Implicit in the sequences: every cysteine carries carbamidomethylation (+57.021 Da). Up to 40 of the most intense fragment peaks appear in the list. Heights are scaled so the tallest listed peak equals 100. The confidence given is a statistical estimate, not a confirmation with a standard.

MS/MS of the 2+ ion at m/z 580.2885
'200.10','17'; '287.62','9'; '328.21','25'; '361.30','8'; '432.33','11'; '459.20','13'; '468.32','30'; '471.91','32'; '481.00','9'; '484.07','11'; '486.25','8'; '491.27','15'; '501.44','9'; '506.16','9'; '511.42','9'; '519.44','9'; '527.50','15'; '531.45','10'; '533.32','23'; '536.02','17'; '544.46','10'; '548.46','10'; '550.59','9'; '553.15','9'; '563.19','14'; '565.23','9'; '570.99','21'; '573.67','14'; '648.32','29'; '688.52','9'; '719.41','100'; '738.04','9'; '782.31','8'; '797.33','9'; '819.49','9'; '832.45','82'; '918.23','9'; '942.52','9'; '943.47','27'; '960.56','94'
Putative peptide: AQQIADTAGER (99%)
Mods: none | Molecular formula: C46H78N16O19 | Calculated mass: 1158.5629 Da | Precursor error: -0.4 ppm | Explained intensity: 60% | Bond coverage: 7 of 10 | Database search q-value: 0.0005
Annotation:
mz,ion
361.30,y3
432.33,y4
533.32,y5
648.32,y6
719.41,y7
832.45,y8
960.56,y9
481.00,y9^2
200.10,b2
328.21,b3
942.52,y9-H2O
943.47,y9-NH3
471.91,y9-H2O^2

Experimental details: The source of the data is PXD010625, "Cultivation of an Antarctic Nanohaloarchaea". Sample conditions: run type: fraction series; organism: Candidatus Nanohaloarchaeum antarcticus with Halorubrum lacusprofundi (enrichment co-culture); material: cells (whole cell protein extract); extract: SDS-PAGE gel slice, in-gel trypsin digest; fraction: gel slice 175-315 kDa. Digestion protease: trypsin. Acquisition was done on Orbitrap Fusion Lumos. Fragment tolerance: 0.5 m/z.